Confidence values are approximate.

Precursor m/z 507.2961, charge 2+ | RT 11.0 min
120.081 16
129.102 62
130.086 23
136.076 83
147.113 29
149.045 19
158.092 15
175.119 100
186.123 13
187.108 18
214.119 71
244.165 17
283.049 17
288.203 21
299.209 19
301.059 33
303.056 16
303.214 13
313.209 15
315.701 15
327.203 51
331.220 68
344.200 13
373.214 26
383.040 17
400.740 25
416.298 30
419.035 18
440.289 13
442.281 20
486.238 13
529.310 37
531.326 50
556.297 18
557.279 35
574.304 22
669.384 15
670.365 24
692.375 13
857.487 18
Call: GGVLIAGDRR (prob. 50%); or GGVLLAGDRR (prob. 50%)
Fragment ions under the best match: 175.119 -> y_1, 214.119 -> b_3, 331.220 -> y_2, 327.203 -> b_4, 557.279 -> y_5-NH3, 400.740 -> y_7^2, 670.365 -> y_6-NH3, 574.304 -> y_5, 299.209 -> a_4, 556.297 -> y_5-H2O, 313.209 -> y_2-H2O, 158.092 -> y_1-NH3, 669.384 -> y_6-H2O, 486.238 -> y_4-NH3, 344.200 -> y_6^2, 440.289 -> b_5, 186.123 -> a_3

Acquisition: The digest was prepared with trypsin. Spectra were acquired by HCD fragmentation; the instrument was Q Exactive HF.